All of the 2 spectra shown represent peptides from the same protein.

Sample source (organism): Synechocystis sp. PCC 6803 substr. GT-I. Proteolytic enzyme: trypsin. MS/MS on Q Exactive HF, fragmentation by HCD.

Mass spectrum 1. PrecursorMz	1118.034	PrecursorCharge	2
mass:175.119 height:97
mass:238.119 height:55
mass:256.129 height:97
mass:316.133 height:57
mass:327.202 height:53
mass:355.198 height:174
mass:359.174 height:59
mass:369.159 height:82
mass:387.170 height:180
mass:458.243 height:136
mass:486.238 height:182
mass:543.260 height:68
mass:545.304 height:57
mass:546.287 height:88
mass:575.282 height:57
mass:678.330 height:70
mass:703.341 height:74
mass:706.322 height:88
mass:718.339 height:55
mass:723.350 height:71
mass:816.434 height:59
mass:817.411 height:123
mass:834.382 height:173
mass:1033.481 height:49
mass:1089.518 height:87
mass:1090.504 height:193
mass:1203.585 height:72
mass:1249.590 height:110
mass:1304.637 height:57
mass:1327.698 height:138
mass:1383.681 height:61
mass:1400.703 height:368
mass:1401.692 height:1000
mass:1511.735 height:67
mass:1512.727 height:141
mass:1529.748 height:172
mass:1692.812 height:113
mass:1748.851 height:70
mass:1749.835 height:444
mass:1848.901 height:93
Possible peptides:
- MPSAVGYQPTLGTDVGDLQ(deam)ER [fairly confident]
Peaks accounted for: 175.119 (y1) | 546.287 (y4) | 718.339 (y6) | 817.411 (y7) | 1033.481 (y9) | 1090.504 (y10) | 1203.585 (y11) | 1304.637 (y12) | 1401.692 (y13) | 1529.748 (y14) | 1692.812 (y15) | 1749.835 (y16) | 1848.901 (y17) | 316.133 (b3) | 387.170 (b4) | 486.238 (b5) | 543.260 (b6) | 706.322 (b7) | 834.382 (b8) | 1383.681 (y13-H2O) | 1511.735 (y14-H2O) | 1512.727 (y14-NH3) | 369.159 (b4-H2O) | 359.174 (a4) | 458.243 (a5) | 678.330 (a7) | 238.119 (int PSA-H2O) | 256.129 (int PSA) | 355.198 (int PSAV) | 575.282 (int PSAVGY)

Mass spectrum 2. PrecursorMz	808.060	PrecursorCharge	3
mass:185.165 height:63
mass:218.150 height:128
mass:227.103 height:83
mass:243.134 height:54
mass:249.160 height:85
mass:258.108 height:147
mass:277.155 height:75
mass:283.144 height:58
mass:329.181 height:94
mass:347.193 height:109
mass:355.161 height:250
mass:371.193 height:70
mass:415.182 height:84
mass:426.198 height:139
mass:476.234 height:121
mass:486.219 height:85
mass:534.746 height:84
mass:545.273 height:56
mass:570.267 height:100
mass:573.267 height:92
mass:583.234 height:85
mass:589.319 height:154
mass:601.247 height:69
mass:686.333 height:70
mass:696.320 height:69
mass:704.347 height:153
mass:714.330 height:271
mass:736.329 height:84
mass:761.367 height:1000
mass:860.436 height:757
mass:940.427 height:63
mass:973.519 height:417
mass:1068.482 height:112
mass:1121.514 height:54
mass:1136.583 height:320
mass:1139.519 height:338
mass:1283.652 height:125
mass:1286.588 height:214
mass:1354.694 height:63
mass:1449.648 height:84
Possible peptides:
- AGELDDLPEQAFYLVGDIEEAK [confident]
Peaks accounted for: 218.150 (y2) | 347.193 (y3) | 476.234 (y4) | 589.319 (y5) | 704.347 (y6) | 761.367 (y7) | 860.436 (y8) | 973.519 (y9) | 1136.583 (y10) | 1283.652 (y11) | 1354.694 (y12) | 258.108 (b3) | 371.193 (b4) | 486.219 (b5) | 601.247 (b6) | 714.330 (b7) | 940.427 (b9) | 1068.482 (b10) | 1139.519 (b11) | 1286.588 (b12) | 1449.648 (b13) | 329.181 (y3-H2O) | 686.333 (y6-H2O) | 583.234 (b6-H2O) | 696.320 (b7-H2O) | 1121.514 (b11-H2O) | 227.103 (int PE) | 243.134 (int EL) | 249.160 (int YL-CO) | 277.155 (int YL) | 355.161 (int PEQ) | 415.182 (int GELD) | 426.198 (int PEQA) | 573.267 (int PEQAF) | 736.329 (int PEQAFY)

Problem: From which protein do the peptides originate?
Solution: ATP synthase subunit beta (atpD, P26527).

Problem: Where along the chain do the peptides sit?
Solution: MPSAVGYQPTLGTDVGDLQER (282-302), AGELDDLPEQAFYLVGDIEEAK (453-474).

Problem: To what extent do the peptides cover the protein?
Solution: Together they cover 43 out of 483 residues (9%).